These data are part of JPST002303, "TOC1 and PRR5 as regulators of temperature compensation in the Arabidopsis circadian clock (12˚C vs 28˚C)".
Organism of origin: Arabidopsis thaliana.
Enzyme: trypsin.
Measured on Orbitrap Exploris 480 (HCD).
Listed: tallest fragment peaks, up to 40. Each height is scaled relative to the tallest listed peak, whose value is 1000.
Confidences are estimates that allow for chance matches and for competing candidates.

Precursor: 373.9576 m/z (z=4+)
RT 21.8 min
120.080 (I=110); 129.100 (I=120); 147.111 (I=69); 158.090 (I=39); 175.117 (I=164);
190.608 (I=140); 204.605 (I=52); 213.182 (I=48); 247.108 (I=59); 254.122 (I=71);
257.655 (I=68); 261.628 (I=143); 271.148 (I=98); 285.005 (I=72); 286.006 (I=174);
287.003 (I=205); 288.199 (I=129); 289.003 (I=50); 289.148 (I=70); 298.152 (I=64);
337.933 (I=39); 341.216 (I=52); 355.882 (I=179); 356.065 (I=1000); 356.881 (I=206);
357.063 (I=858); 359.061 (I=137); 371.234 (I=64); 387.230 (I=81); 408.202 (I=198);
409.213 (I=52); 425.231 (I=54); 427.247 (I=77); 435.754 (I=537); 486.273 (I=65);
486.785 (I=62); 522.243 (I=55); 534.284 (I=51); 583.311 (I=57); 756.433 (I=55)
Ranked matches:
1) NRHNTPSRLELR	99%
Mods: none
Bonds covered: 7 of 11
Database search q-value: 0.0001
Source protein: Large ribosomal subunit protein bL33c (rpl33, P56796)
Location: 38-49
Taxon: Arabidopsis thaliana
Ions assigned: y7++ (435.754), b3 (408.202), y1 (175.117), b4++ (261.628), y2 (288.199), b2 (271.148), y6++ (387.230), y7-NH3++ (427.247), b2-NH3 (254.122), y8++ (486.273), internal-PSRLE (583.311), b4 (522.243), y6-NH3 (756.433), b3++ (204.605), y1-NH3 (158.090)